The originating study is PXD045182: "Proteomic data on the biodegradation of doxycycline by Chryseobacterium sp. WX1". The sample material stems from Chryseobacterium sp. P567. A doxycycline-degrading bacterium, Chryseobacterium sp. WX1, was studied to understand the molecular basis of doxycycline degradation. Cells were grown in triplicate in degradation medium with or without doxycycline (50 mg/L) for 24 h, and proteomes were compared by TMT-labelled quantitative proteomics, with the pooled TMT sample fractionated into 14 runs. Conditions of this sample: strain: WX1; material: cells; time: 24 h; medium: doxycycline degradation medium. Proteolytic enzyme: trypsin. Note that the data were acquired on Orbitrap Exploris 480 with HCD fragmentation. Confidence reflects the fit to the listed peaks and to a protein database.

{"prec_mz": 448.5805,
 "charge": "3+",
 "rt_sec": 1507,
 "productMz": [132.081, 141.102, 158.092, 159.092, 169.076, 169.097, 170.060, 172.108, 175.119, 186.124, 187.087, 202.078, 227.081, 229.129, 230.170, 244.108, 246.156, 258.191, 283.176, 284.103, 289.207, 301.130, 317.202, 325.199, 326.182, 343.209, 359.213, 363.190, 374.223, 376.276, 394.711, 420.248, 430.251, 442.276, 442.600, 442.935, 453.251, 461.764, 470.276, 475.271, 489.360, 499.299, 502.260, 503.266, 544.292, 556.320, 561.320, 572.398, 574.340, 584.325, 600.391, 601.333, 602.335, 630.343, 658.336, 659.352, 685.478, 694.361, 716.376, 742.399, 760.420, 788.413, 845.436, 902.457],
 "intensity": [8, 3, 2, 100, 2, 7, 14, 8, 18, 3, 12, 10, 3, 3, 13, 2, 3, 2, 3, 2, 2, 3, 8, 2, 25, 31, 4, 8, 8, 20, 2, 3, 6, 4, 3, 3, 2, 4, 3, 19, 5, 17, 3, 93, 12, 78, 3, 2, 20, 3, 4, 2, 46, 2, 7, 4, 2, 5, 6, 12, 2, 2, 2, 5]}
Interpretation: [+229.1629]-SGEVWGGVPAR
Est. probability: 99%
Formula: C57[13C]4H95N16[15N]O17; Precursor error: +0.0 ppm; Matched intensity: 77%; Bonds covered: 10 of 10; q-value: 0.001; Residues whose order the peaks leave open: none
Peak assignments:
m/z 141.102: internal-PA-CO
m/z 158.092: y1-NH3
m/z 159.092: immonium W
m/z 169.097: internal-PA
m/z 172.108: y3^2
m/z 175.119: y1
m/z 229.129: y2-NH3
m/z 230.170: cleaved tag
m/z 244.108: internal-WG
m/z 246.156: y2
m/z 289.207: a1
m/z 301.130: internal-WGG
m/z 317.202: b1
m/z 325.199: y3-H2O
m/z 326.182: y3-NH3
m/z 343.209: y3
m/z 363.190: y7-NH3^2
m/z 374.223: b2
m/z 442.276: y4
m/z 475.271: a3
m/z 499.299: y5
m/z 503.266: b3
m/z 556.320: y6
m/z 574.340: a4
m/z 584.325: b4-H2O
m/z 602.335: b4
m/z 742.399: y7
m/z 760.420: a5
m/z 788.413: b5
m/z 845.436: b6
m/z 902.457: b7